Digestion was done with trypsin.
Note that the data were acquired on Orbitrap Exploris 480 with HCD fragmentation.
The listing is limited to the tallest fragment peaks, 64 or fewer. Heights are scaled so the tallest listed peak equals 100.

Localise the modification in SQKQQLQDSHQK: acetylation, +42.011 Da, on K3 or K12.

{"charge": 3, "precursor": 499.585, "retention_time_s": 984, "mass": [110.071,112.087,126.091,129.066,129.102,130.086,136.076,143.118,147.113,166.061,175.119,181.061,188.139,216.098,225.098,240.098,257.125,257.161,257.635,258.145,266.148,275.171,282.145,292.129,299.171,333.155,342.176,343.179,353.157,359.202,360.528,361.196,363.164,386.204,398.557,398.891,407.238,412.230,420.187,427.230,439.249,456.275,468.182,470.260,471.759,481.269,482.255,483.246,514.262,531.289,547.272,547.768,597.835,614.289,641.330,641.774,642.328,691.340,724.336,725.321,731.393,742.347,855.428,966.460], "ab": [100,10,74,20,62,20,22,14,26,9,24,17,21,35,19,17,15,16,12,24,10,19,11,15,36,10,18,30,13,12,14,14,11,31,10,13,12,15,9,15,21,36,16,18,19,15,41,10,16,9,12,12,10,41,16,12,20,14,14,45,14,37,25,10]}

b_3 at 386.204, y_5 at 614.289 and y_6 at 742.347 will fit K3 but will not fit K12. The modification resides on K3; written in full, SQK[Acetyl]QQLQDSHQK.

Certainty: 90%
Ion assignments:
110.07: imm(H)
126.09: imm(K(ac)-NH3)
129.10: y_1-H2O
725.32: y_6-NH3
614.29: y_5
742.35: y_6
299.17: int QK[Acetyl]
216.10: b_2
386.20: b_3
147.11: y_1
855.43: y_7
258.15: y_2-NH3
130.09: y_1-NH3
225.10: int SH
275.17: y_2
468.18: int QDSH
257.16: y_2-H2O
514.26: b_4
641.33: y_10++
257.13: int QQ
412.23: y_3
427.23: int QK[Acetyl]Q
143.12: imm(K(ac))
724.34: y_6-H2O
353.16: int SHQ
547.77: y_9-NH3++
257.64: b_4++
547.27: y_9-H2O++
363.16: y_6-NH3++
483.25: y_8-H2O++
966.46: y_8-NH3